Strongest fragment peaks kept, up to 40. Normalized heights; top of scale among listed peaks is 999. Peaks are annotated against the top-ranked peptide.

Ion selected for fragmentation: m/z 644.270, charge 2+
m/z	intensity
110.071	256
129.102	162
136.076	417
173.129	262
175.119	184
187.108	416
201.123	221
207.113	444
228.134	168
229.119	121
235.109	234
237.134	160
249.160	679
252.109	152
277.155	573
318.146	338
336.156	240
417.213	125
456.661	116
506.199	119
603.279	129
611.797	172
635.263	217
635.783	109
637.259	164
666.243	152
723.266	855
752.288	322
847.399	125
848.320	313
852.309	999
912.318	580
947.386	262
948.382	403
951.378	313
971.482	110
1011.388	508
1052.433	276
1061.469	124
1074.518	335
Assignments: y(1)+ = 175.119 | y(5)+ = 637.259 | y(6)+ = 752.288 | y(7)+ = 912.318 | y(7)++ = 456.661 | y(8)+ = 1011.388 | y(8)++ = 506.199 | b(2)+ = 277.155 | y(7)-CH4SO+ = 848.320 | y(8)-CH4SO+ = 947.386 | a(2)+ = 249.160 | precursor-H2O++ = 635.263 | imm(Y) = 136.076
Rank 1: LYVC[Carbamidomethyl]DEGM[Oxidation]ER (0.95)
Monoisotopic mass: 1286.5271 Da; Matched intensity: 38%; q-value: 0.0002; Residues the ladder does not order: L1-Y2, E6-E9
Probably co-isolated: SFTVEGGC[Carbamidomethyl]C[Carbamidomethyl]GGR, 2+, precursor 643.77. Ions: b(2)+ = 235.109 | b(3)+ = 336.156 | y(6)+ = 666.243 | y(7)+ = 723.266 | y(8)+ = 852.309 | y(9)+ = 951.378

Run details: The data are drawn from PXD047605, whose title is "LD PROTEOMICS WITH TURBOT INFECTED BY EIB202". Sample: Scophthalmus maximus. Cleavage enzyme: trypsin. Recorded with HCD fragmentation (instrument: Q Exactive HF).